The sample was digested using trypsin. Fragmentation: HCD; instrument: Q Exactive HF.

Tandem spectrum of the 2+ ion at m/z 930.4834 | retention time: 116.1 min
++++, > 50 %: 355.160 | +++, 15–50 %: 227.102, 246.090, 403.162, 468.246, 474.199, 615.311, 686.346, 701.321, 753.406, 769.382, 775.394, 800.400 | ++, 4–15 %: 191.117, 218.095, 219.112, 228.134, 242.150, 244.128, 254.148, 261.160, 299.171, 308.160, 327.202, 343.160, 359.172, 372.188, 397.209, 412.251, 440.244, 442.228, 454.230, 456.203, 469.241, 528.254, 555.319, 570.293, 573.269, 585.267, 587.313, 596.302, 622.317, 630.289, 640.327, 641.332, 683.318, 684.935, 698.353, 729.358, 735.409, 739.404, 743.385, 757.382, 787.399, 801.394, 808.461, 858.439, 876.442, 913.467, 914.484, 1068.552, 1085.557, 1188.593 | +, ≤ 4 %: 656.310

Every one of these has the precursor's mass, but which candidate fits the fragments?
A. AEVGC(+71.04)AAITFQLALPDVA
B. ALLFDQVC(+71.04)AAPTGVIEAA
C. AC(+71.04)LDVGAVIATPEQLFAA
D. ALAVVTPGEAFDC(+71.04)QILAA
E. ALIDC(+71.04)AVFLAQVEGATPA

C; AC(+71.04)LDVGAVIATPEQLFAA.

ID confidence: 99%
Fragment annotation: 218.095 is a2; 228.134 is internal VGA; 246.090 is b2; 308.160 is y3; 327.202 is internal VGAV; 343.160 is internal DVGA; 355.160 is internal PEQ; 359.172 is b3; 403.162 is internal C(+71.04)LD; 468.246 is internal PEQL; 474.199 is b4; 573.269 is b5; 615.311 is internal PEQLF; 630.289 is b6; 683.318 is b7-H2O; 686.346 is internal PEQLFA; 701.321 is b7; 757.382 is y7-H2O; 775.394 is y7; 800.400 is b8; 858.439 is y8-H2O; 876.442 is y8; 913.467 is b9; 1085.557 is b11